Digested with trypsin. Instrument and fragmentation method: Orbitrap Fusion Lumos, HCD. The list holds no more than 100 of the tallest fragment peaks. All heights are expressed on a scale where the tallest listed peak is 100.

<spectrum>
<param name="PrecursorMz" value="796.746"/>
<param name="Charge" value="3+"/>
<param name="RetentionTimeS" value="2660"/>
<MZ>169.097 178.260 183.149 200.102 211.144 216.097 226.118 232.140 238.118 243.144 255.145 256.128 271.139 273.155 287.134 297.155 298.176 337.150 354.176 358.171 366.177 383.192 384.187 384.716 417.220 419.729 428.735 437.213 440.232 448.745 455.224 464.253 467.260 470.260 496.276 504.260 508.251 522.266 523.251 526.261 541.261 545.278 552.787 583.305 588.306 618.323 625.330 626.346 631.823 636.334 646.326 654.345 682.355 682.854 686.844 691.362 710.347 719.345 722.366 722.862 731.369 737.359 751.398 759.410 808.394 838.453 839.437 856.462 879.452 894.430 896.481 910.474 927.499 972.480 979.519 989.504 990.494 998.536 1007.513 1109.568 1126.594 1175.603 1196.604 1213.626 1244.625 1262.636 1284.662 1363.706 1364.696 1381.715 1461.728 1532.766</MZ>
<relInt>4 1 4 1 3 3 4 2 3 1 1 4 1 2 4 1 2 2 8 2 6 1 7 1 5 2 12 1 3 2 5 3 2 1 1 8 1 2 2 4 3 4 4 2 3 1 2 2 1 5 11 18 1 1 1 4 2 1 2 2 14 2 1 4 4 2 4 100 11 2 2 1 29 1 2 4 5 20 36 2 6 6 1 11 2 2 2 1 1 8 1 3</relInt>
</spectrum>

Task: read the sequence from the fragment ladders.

Neutral mass 2387.216 Da (precursor m/z 796.746, 3+).

y series | from C-terminus | start H2O + H+ (19.018):
y2 232.140: +213.122 = a gap (could be G + R, or N + V, in either order)
y4 417.220: +185.080 = a gap (could be A + N, or G + Q, in either order)
y5 545.278: +128.058 = Q
y6 646.326: +101.048 = T
y7 759.410: +113.084 = L/I
y8 856.462: +97.052 = P
y9 927.499: +71.037 = A
y10 998.536: +71.037 = A
y11 1126.594: +128.058 = Q
y12 1213.626: +87.032 = S
y13 1284.662: +71.036 = A
y14 1381.715: +97.053 = P
What is left from the last y ion to MH+: 1006.51 = residues left unassigned

The b series is read from the N-terminus and starts from a proton (1.007):
b2 211.144: +210.137 = a gap (could be L/I + P, in either order)
b3 298.176: +87.032 = S
b5 496.276: +198.100 = a gap (could be P + T, in either order)
b6 583.305: +87.029 = S
b7 654.345: +71.040 = A
b8 751.398: +97.053 = P
b9 879.452: +128.054 = Q
b10 1007.513: +128.061 = Q
b12 1175.603: +168.090 = a gap (could be A + P, in either order)
b13 1262.636: +87.033 = S
b15 1461.728: +199.092 = a gap (could be A + Q, in either order)
b16 1532.766: +71.038 = A

From these steps alone: {210.137}S{198.100}SAPQQPASQAAPLTQ{185.080}{213.122}. L = Leu or Ile.

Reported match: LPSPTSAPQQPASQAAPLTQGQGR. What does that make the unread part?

210.137 = LP (calculated 210.137)
198.100 = PT (calculated 198.100)
185.080 = GQ (calculated 185.080)
213.122 = GR (calculated 213.123)
The peptide's calculated mass is 2387.219 Da.

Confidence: 95%
Runners-up: PLSPTSAPQQPASQAAPLTQGQGR - 5%
Interpreted peaks for the first candidate: {"y2": 232.140, "y4": 417.220, "y5": 545.278, "y6": 646.326, "y7": 759.410, "y8": 856.462, "y8++": 428.735, "y9": 927.499, "y9++": 464.253, "y10": 998.536, "y11": 1126.594, "y12": 1213.626, "y13": 1284.662, "y14": 1381.715, "y14++": 691.362, "b2": 211.144, "b3": 298.176, "b5": 496.276, "b6": 583.305, "b7": 654.345, "b8": 751.398, "b9": 879.452, "b10": 1007.513, "b12": 1175.603, "b13": 1262.636, "b15": 1461.728, "b16": 1532.766, "y8-H2O": 838.453, "y8-NH3": 839.437, "y8-H2O++": 419.729, "y9-NH3": 910.474, "y11-NH3": 1109.568, "y12-NH3": 1196.604, "y14-H2O": 1363.706, "y14-NH3": 1364.696, "y14-H2O++": 682.355, "y14-NH3++": 682.854, "b7-H2O": 636.334, "b10-H2O": 989.504, "b10-NH3": 990.494, "b13-H2O": 1244.625, "a2": 183.149, "a7": 626.346, "a10": 979.519, "internal AP": 169.097, "internal QA": 200.102, "internal SQ": 216.097, "internal PQ": 226.118, "internal SAP-H2O": 238.118, "internal SAP": 256.128, "internal QAA": 271.139, "internal ASQ": 287.134, "internal APQ": 297.155, "internal PQQ": 354.176, "internal ASQA": 358.171, "internal PSPT": 383.192, "internal SAPQ": 384.187, "internal PASQA": 455.224, "internal PQQPA": 522.266, "internal PASQAA": 526.261, "internal PSPTSA": 541.261, "internal PLTQGQ": 625.330}